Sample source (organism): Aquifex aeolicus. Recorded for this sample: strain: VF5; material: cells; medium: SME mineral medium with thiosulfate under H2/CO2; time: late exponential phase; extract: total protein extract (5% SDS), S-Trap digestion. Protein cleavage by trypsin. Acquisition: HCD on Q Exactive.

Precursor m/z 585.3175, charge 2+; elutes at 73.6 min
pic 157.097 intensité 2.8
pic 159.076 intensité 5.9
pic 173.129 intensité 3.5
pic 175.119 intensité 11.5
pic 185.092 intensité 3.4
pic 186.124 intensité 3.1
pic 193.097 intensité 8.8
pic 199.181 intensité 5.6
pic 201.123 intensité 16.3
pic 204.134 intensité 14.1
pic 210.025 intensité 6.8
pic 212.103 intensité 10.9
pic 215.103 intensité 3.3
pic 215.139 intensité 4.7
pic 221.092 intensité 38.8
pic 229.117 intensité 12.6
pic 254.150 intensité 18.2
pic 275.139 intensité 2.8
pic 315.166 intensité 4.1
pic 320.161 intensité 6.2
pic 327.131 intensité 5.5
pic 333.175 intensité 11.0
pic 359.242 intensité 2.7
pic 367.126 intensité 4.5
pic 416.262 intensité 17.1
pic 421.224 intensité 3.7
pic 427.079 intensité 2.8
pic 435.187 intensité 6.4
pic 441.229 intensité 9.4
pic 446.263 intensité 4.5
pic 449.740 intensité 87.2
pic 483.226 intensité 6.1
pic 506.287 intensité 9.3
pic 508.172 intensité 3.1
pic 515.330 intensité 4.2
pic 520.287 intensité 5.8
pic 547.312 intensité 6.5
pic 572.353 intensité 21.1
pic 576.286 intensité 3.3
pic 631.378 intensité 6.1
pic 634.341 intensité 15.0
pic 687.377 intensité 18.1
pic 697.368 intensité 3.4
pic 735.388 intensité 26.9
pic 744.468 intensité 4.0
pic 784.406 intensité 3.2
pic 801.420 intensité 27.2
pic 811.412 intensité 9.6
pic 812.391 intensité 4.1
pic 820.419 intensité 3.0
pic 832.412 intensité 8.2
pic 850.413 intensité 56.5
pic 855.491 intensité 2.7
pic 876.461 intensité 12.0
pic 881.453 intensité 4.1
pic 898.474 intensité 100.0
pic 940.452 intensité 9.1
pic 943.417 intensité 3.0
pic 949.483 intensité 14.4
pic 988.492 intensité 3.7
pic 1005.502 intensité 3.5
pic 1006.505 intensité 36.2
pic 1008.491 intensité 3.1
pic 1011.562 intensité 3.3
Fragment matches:
| m/z | ion |
|---|---|
| 157.097 | internal GV |
| 159.076 | b2 |
| 173.129 | internal SL-CO |
| 175.119 | y1 |
| 201.123 | internal SL |
| 212.103 | internal PN |
| 254.150 | b3-H2O |
| 327.131 | internal PND |
| 359.242 | y3 |
| 416.262 | y4 |
| 441.229 | y9-NH3++ |
| 449.740 | y9++ |
| 506.287 | y10++ |
| 515.330 | y5 |
| 572.353 | y6 |
| 687.377 | y7 |
| 801.420 | y8 |
| 881.453 | y9-NH3 |
| 898.474 | y9 |
| 1011.562 | y10 |
Matches:
1. ASLPNDGVGLAR | near certain
Modifications: none
Elemental formula: C49H84N16O17
Calculated mass: 1168.6200 Da
Error: +0.4 ppm
Explained intensity: 49%
Bond coverage: 9 of 11
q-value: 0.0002
Taxon: Aquifex aeolicus
Measured neutral mass: 1168.620 Da
Specificity: one end was not made by the enzyme
Residues whose order the peaks leave open: A1-S2, L10-A11